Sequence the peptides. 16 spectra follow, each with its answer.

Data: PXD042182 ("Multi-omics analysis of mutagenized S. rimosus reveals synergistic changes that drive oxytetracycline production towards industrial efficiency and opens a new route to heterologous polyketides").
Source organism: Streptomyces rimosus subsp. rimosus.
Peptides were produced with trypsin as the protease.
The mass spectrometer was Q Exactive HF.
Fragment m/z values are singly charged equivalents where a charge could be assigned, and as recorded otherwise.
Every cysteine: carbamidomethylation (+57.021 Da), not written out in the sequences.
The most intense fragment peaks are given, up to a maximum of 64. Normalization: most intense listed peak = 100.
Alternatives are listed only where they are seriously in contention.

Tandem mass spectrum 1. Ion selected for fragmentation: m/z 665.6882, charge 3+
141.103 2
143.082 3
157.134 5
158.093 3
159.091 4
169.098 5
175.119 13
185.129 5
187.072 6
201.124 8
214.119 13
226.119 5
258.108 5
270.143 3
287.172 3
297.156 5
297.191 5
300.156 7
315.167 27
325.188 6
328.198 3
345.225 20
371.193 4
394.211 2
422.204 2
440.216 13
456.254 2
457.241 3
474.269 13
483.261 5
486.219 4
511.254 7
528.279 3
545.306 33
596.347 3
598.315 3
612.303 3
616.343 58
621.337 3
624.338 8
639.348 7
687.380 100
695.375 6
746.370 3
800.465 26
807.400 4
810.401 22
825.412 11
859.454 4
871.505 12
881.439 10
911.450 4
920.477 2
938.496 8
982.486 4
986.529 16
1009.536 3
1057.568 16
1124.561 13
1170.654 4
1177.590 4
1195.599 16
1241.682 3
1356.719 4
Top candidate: GGVTPAGVDALADAIAAAEGLR - 99%
Bond coverage: 16 of 21
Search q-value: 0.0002
Order taken from the database: G1-V3, P5-A6, G7-V8, G20-L21
Annotation: 141.103 [internal-PA-28], 143.082 [internal-AA], 157.134 [internal-AL-28], 158.093 [y1-17], 169.098 [internal-PA], 175.119 [y1], 185.129 [internal-AL], 187.072 [internal-DA], 201.124 [internal-VT], 214.119 [b3], 226.119 [internal-PAG], 258.108 [internal-ADA], 287.172 [a4], 297.156 [b4-18], 300.156 [internal-DAL], 315.167 [b4], 325.188 [internal-PAGV], 328.198 [y3-17], 345.225 [y3], 371.193 [internal-DALA], 394.211 [b5-18], 440.216 [internal-PAGVD], 456.254 [y4-18], 457.241 [y4-17], 474.269 [y4], 483.261 [b6], 511.254 [internal-PAGVDA], 528.279 [y5-17], 545.306 [y5], 616.343 [y6], 639.348 [b8], 687.380 [y7], 800.465 [y8], 807.400 [b10-18], 825.412 [b10], 871.505 [y9], 938.496 [b11], 986.529 [y10], 1009.536 [b12], 1057.568 [y11], 1124.561 [b13], 1170.654 [y12], 1177.590 [b14-18], 1195.599 [b14], 1241.682 [y13], 1356.719 [y14]

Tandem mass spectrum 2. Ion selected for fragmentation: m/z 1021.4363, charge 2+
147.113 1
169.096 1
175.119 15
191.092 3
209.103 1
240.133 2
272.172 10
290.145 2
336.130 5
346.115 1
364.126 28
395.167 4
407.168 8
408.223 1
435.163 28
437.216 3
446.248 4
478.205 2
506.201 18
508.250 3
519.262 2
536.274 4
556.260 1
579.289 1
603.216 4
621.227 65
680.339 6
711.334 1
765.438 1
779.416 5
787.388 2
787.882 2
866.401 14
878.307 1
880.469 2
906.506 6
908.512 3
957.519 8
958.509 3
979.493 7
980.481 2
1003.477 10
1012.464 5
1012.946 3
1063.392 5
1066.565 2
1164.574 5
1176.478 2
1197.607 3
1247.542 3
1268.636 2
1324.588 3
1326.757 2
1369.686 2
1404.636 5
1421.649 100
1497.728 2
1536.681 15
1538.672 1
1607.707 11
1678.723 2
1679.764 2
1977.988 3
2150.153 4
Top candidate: (-17.03)-QDHAADPCGQIGETAAFDR - 99%
Bond coverage: 14 of 18
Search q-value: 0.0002
Order taken from the database: Q1-H3, G9-Q10, G12-E13
Annotation: 175.119 [y1], 209.103 [internal-HA], 290.145 [y2], 336.130 [a3], 346.115 [b3-18], 364.126 [b3], 395.167 [internal-DHAA], 407.168 [a4], 435.163 [b4], 437.216 [y3], 478.205 [a5], 506.201 [b5], 508.250 [y4], 556.260 [internal-PCGQI], 579.289 [y5], 603.216 [b6-18], 621.227 [b6], 680.339 [y6], 711.334 [y13^2], 866.401 [y8], 878.307 [b8], 979.493 [y9], 1063.392 [b10], 1164.574 [y11], 1176.478 [b11], 1324.588 [y12], 1404.636 [y13-17], 1421.649 [y13], 1536.681 [y14], 1607.707 [y15], 1678.723 [y16]

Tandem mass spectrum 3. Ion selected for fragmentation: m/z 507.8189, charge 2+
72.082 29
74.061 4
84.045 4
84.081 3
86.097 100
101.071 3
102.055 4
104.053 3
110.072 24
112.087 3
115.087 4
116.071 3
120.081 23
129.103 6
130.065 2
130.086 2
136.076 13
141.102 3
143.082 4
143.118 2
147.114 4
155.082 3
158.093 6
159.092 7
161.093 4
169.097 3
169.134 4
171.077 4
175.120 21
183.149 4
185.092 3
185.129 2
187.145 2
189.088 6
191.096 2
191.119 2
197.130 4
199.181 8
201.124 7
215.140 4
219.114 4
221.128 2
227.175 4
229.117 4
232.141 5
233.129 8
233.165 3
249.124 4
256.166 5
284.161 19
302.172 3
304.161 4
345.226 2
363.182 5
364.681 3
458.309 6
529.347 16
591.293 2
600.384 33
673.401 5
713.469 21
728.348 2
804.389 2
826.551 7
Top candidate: STLLAALLGR - 99%
Bond coverage: 8 of 9
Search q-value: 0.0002
Order taken from the database: S1-T2
Annotation: 74.061 [T immonium], 86.097 [L/I immonium], 112.087 [R-17 immonium], 115.087 [internal-AA-28], 143.082 [internal-AA], 158.093 [y1-17], 161.093 [a2], 171.077 [b2-18], 175.120 [y1], 185.129 [internal-LA], 187.145 [internal-TL-28], 189.088 [b2], 197.130 [internal-TL-18], 199.181 [internal-LL-28], 215.140 [internal-TL], 227.175 [internal-LL], 232.141 [y2], 256.166 [internal-LAA], 284.161 [b3-18], 302.172 [b3], 345.226 [y3], 458.309 [y4], 529.347 [y5], 600.384 [y6], 713.469 [y7], 826.551 [y8]

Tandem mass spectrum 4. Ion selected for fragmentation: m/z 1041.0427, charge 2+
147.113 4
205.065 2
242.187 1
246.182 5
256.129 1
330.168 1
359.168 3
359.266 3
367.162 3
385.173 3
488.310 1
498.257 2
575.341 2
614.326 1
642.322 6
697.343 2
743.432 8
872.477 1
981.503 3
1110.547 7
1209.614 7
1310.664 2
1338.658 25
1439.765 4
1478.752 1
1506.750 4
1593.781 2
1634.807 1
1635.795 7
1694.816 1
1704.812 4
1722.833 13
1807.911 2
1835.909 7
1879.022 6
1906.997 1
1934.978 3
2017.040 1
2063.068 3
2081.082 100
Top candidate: SDRPSVPLEEVEPASEIVK - 99%
Bond coverage: 12 of 18
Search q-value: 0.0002
Order taken from the database: S1-D2, P4-V6, P7-E9, P13-A14
Annotation: 147.113 [y1], 246.182 [y2], 256.129 [internal-PAS], 330.168 [internal-SEI], 359.168 [b3], 359.266 [y3], 385.173 [internal-EPAS], 488.310 [y4], 498.257 [internal-PASEI], 575.341 [y5], 614.326 [a6], 642.322 [b6], 697.343 [internal-PLEEVE], 743.432 [y7], 872.477 [y8], 981.503 [b9], 1110.547 [b10], 1209.614 [b11], 1310.664 [a12], 1338.658 [b12], 1439.765 [y13], 1478.752 [a14], 1506.750 [b14], 1593.781 [b15], 1704.812 [b16-18], 1722.833 [b16], 1807.911 [a17], 1835.909 [b17], 1879.022 [y17], 1934.978 [b18], 2081.082 [precursor]

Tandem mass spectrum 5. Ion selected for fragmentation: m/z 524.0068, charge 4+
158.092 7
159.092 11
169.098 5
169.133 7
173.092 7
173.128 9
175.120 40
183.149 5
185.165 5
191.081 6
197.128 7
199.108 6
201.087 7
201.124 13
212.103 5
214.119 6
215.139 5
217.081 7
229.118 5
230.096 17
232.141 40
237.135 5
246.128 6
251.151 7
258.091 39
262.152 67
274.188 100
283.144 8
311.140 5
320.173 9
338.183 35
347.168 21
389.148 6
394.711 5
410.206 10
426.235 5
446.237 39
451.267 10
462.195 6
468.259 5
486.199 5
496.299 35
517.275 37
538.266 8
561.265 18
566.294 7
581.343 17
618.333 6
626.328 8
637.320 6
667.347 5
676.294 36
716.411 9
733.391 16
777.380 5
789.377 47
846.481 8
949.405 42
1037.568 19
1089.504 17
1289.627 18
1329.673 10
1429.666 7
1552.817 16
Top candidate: SLHIDTPSSHVDWTAGDVR - 99%
Bond coverage: 11 of 18
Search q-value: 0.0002
Order taken from the database: S1-L2, P7-H10, V11-D12, W13-T14, G16-D17
Annotation: 158.092 [y1-17], 159.092 [W immonium], 173.128 [a2], 175.120 [y1], 201.124 [b2], 274.188 [y2], 320.173 [b3-18], 338.183 [b3], 446.237 [y4], 451.267 [b4], 517.275 [y5], 538.266 [b10^2], 566.294 [b5], 667.347 [b6], 1289.627 [b12]

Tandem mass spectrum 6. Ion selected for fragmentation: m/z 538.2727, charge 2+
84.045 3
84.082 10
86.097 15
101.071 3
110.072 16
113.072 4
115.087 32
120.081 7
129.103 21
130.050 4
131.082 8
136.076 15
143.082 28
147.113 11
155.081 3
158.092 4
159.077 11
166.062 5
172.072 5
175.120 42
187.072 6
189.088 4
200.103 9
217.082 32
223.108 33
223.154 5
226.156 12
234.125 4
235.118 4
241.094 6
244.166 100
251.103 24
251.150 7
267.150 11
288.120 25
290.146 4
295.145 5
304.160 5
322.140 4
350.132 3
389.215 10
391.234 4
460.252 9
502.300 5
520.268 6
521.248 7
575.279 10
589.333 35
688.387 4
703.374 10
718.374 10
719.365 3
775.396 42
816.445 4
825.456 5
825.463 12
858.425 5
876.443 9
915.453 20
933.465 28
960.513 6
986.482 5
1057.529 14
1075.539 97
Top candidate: AAGTGESLVDR - 99%
Bond coverage: 9 of 10
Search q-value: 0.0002
Order taken from the database: none
Annotation: 84.045 [E-18 immonium], 86.097 [L/I immonium], 115.087 [a2], 143.082 [b2], 158.092 [y1-17], 175.120 [y1], 200.103 [b3], 288.120 [internal-TGE], 290.146 [y2], 389.215 [y3], 502.300 [y4], 589.333 [y5], 718.374 [y6], 775.396 [y7], 858.425 [y8-18], 876.443 [y8], 915.453 [y9-18], 933.465 [y9], 1075.539 [precursor]

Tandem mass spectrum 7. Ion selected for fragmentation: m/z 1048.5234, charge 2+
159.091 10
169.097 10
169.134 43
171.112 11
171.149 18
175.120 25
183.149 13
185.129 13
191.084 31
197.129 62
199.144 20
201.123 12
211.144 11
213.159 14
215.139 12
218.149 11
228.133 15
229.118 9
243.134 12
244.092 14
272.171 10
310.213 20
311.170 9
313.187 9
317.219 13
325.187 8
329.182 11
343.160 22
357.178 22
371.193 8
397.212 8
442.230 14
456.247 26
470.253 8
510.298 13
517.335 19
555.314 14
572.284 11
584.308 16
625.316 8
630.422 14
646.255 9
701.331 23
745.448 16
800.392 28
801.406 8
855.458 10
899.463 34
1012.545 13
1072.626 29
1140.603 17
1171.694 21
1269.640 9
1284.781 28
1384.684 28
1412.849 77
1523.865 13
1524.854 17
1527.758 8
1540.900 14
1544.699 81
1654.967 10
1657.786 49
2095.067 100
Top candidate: EIPVICDEQLVVEYYAR - 99%
Bond coverage: 12 of 16
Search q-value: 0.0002
Order taken from the database: E1-I2, P3-V4, Y14-A16
Annotation: 175.120 [y1], 215.139 [a2], 243.134 [b2], 310.213 [internal-IPV], 371.193 [internal-EQL], 572.284 [y4], 701.331 [y5], 800.392 [y6], 899.463 [y7], 1012.545 [y8], 1140.603 [y9], 1269.640 [y10], 1384.684 [y11], 1544.699 [y12], 1657.786 [y13]

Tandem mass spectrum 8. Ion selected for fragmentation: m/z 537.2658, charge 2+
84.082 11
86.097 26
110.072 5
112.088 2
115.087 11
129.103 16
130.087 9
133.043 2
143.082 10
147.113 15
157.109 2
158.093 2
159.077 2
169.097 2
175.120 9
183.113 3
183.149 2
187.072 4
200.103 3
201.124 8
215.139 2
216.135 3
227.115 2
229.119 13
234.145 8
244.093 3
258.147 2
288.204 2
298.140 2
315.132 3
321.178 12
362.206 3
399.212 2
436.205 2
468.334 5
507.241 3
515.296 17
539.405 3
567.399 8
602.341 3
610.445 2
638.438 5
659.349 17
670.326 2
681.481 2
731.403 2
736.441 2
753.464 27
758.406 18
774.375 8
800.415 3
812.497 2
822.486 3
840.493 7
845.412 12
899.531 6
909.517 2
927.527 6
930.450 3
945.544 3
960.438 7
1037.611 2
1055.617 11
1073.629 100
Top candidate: LDADGSPATAR - 99%
Bond coverage: 6 of 10
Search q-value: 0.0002
Order taken from the database: G5-S6, P7-A10
Annotation: 86.097 [L/I immonium], 112.088 [R-17 immonium], 157.109 [y1-18], 158.093 [y1-17], 175.120 [y1], 201.124 [a2], 229.119 [b2], 244.093 [internal-ADG], 515.296 [y5], 659.349 [y7], 774.375 [y8], 845.412 [y9], 960.438 [y10]

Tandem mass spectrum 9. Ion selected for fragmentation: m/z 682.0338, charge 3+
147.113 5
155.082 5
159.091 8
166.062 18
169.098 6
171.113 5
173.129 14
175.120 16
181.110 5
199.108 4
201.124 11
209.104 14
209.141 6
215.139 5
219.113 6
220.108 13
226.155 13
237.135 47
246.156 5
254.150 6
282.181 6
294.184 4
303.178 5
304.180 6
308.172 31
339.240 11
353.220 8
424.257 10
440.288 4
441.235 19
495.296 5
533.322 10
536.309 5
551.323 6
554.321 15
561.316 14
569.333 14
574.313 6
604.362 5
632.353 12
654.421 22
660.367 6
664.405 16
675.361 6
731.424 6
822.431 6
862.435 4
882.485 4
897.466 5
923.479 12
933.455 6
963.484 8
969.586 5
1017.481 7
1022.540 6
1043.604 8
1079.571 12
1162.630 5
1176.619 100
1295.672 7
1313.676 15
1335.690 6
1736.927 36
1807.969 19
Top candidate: VHAPALAAHPGVTFTGVWGR - 99%
Bond coverage: 10 of 19
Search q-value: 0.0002
Order taken from the database: V1-H2, P4-A8, G11-V12, G16-G19
Annotation: 155.082 [internal-PG], 159.091 [W immonium], 169.098 [internal-AP], 173.129 [internal-VT-28], 175.120 [y1], 181.110 [internal-HA-28], 201.124 [internal-VT], 209.104 [internal-HA], 209.141 [a2], 237.135 [b2], 254.150 [internal-PGV], 282.181 [internal-PAL], 308.172 [b3], 353.220 [internal-APAL], 424.257 [internal-PALAA], 561.316 [b12^2], 574.313 [y5], 675.361 [y6], 731.424 [b8], 822.431 [y7], 923.479 [y8], 1079.571 [y10], 1176.619 [y11], 1295.672 [y12-18], 1313.676 [y12], 1736.927 [y17], 1807.969 [y18]

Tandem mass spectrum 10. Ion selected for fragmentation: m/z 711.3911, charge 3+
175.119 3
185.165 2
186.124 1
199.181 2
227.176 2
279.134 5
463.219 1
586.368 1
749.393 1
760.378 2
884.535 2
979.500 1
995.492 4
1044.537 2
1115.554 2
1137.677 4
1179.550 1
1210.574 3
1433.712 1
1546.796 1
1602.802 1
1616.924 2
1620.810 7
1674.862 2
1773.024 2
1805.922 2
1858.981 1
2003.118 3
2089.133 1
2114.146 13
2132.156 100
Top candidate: ETERPRPEPGVGQIQIAVR - 99%
Bond coverage: 10 of 18
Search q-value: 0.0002
Order taken from the database: T2-E3, P5-E8, P9-V11, G12-Q13, I16-A17
Annotation: 175.119 [y1], 586.368 [y5], 884.535 [y8], 995.492 [b8], 1137.677 [y11], 1433.712 [b13], 1546.796 [b14], 1616.924 [y15], 1674.862 [b15], 1773.024 [y16], 1858.981 [b17], 2003.118 [y18], 2132.156 [precursor]

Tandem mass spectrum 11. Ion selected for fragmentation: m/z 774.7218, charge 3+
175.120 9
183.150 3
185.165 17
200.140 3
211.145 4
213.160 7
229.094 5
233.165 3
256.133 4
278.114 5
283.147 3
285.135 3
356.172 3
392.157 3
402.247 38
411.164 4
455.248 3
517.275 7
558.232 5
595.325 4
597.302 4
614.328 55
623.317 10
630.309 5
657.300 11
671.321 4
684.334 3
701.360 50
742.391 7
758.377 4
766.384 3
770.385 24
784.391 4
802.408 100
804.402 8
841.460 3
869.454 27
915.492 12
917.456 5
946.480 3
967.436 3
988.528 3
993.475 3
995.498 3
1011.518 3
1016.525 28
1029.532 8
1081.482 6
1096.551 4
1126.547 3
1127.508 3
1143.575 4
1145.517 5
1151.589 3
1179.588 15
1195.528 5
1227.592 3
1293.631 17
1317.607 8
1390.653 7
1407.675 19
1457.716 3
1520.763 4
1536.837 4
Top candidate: VLSDAHFVFYNNLTSPDGAVR - 99%
Bond coverage: 14 of 20
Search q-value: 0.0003
Order taken from the database: V1-L2, S3-H6, G18-V20
Annotation: 175.120 [y1], 185.165 [a2], 213.160 [b2], 229.094 [internal-NN], 278.114 [internal-YN], 285.135 [internal-HF], 356.172 [internal-AHF], 392.157 [internal-YNN], 402.247 [y4], 411.164 [internal-SDAH], 517.275 [y5], 595.325 [a6], 597.302 [y6-17], 614.328 [y6], 623.317 [b6], 684.334 [y7-17], 701.360 [y7], 742.391 [a7], 770.385 [b7], 784.391 [y8-18], 802.408 [y8], 841.460 [a8], 869.454 [b8], 915.492 [y9], 988.528 [a9], 1011.518 [y10-18], 1016.525 [b9], 1029.532 [y10], 1126.547 [y11-17], 1143.575 [y11], 1151.589 [a10], 1179.588 [b10], 1293.631 [b11], 1390.653 [b12-17], 1407.675 [b12], 1520.763 [b13]

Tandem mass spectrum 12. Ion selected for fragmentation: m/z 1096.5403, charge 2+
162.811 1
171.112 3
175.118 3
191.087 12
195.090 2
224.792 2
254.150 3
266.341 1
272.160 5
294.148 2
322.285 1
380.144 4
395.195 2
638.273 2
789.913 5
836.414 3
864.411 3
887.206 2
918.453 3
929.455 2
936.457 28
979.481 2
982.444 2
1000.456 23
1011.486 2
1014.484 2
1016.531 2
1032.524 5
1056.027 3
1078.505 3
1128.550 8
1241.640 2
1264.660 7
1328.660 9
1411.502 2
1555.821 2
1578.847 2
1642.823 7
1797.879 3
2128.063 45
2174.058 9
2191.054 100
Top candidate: GITYDSGGISLKPAGHNETM(+15.99)K - 99%
Bond coverage: 10 of 20
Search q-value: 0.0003
Order taken from the database: G1-I2, Y4-D5, S6-I9, P13-H16, N17-E18, M20-K21
Annotation: 171.112 [b2], 254.150 [b3-18], 272.160 [b3], 294.148 [y2], 380.144 [internal-TYD], 395.195 [y3], 638.273 [y5], 836.414 [a9], 864.411 [b9], 936.457 [y9-64], 979.481 [y19-64^2], 982.444 [y9-18], 1000.456 [y9], 1011.486 [y19^2], 1014.484 [b20-18^2], 1128.550 [y10], 1241.640 [y11], 1264.660 [y12-64], 1328.660 [y12], 1642.823 [y16], 1797.879 [b18]

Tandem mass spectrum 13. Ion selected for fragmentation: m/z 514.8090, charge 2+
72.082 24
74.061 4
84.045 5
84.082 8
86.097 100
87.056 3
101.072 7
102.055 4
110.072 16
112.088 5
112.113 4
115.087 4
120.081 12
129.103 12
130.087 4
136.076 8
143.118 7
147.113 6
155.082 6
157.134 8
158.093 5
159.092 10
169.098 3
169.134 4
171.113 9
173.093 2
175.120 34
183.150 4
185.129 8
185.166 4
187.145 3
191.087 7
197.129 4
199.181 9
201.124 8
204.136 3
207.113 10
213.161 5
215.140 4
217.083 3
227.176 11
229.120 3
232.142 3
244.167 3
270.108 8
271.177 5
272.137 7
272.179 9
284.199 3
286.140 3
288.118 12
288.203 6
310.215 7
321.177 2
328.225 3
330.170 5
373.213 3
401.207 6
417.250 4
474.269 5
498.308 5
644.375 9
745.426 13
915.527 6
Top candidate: LGLTGLALDR - 98%
Bond coverage: 6 of 9
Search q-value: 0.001
Order taken from the database: G5-L6, A7-D9
Annotation: 74.061 [T immonium], 86.097 [L/I immonium], 112.088 [R-17 immonium], 143.118 [a2], 158.093 [y1-17], 171.113 [b2], 175.120 [y1], 272.137 [y2-18], 284.199 [b3], 373.213 [y7^2], 474.269 [y4], 644.375 [y6], 745.426 [y7], 915.527 [y9]

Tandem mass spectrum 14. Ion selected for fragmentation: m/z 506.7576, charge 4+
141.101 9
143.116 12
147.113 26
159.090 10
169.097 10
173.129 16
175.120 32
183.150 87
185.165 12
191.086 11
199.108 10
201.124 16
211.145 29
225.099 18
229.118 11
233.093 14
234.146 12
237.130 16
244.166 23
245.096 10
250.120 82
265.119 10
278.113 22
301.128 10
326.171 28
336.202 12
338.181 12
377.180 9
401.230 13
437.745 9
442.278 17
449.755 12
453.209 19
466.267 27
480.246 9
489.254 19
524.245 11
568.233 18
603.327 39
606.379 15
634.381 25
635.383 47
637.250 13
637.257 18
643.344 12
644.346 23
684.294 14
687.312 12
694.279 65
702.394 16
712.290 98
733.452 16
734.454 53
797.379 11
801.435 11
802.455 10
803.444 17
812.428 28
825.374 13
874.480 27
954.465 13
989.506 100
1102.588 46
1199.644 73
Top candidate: HSIDDSGLPLDATVHYGVK - 99%
Bond coverage: 14 of 18
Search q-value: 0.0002
Order taken from the database: H1-S2, S6-G7, Y16-V18
Annotation: 147.113 [y1], 173.129 [internal-SI-28], 183.150 [internal-LP-28], 201.124 [internal-SI], 211.145 [internal-LP], 225.099 [b2], 229.118 [internal-ID], 301.128 [internal-HY], 326.171 [internal-PLD], 338.181 [b3], 437.745 [y8^2], 453.209 [b4], 466.267 [y4], 568.233 [b5], 603.327 [y5], 637.257 [b6-18], 684.294 [a7], 694.279 [b7-18], 702.394 [y6], 712.290 [b7], 797.379 [a8], 803.444 [y7], 825.374 [b8], 874.480 [y8], 989.506 [y9], 1102.588 [y10], 1199.644 [y11]

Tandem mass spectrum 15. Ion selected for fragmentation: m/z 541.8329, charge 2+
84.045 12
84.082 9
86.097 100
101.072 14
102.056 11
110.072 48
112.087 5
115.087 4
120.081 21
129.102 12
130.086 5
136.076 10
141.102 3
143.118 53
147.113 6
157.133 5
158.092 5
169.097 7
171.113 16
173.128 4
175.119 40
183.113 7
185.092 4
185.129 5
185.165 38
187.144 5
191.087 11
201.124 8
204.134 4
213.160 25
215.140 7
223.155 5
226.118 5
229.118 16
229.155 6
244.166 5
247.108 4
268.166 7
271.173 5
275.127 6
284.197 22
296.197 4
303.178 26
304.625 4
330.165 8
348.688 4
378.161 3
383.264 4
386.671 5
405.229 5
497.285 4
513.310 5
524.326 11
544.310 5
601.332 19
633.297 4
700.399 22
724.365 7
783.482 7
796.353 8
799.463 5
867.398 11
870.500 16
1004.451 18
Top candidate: VIAVVGPTAAGK - 99%
Bond coverage: 7 of 11
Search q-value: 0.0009
Order taken from the database: V1-I2, P7-A10
Annotation: 84.082 [K-17 immonium], 86.097 [L/I immonium], 129.102 [y1-18], 130.086 [y1-17], 147.113 [y1], 185.165 [a2], 204.134 [y2], 213.160 [b2], 284.197 [b3], 383.264 [b4], 544.310 [y6], 601.332 [y7], 700.399 [y8], 799.463 [y9], 870.500 [y10]

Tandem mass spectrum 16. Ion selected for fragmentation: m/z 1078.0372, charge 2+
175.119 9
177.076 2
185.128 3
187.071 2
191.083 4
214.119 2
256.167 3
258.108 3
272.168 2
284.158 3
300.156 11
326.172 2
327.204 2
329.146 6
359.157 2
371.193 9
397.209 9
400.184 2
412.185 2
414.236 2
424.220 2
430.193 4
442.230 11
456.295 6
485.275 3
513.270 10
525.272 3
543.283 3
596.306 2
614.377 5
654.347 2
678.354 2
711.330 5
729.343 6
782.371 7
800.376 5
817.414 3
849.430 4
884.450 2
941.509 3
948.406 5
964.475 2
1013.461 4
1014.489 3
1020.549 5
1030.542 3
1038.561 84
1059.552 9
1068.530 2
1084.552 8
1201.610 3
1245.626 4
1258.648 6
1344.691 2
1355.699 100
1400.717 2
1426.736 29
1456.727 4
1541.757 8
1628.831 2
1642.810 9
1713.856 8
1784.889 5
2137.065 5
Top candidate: DALAAATDAPGYPPTEGTPALR - 99%
Bond coverage: 14 of 21
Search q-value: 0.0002
Order taken from the database: D1-A2, P14-T18, P19-L21
Annotation: 175.119 [y1], 185.128 [internal-AL], 187.071 [b2], 214.119 [internal-AAA], 256.167 [internal-ALA], 300.156 [b3], 327.204 [internal-ALAA], 359.157 [internal-AATD], 371.193 [b4], 414.236 [a5], 424.220 [b5-18], 442.230 [b5], 456.295 [y4], 485.275 [a6], 513.270 [b6], 596.306 [b7-18], 678.354 [y13^2], 711.330 [b8-18], 729.343 [b8], 782.371 [b9-18], 800.376 [b9], 941.509 [y9], 1020.549 [y10-18], 1038.561 [y10], 1201.610 [y11], 1258.648 [y12], 1355.699 [y13], 1426.736 [y14], 1541.757 [y15], 1642.810 [y16], 1713.856 [y17], 1784.889 [y18]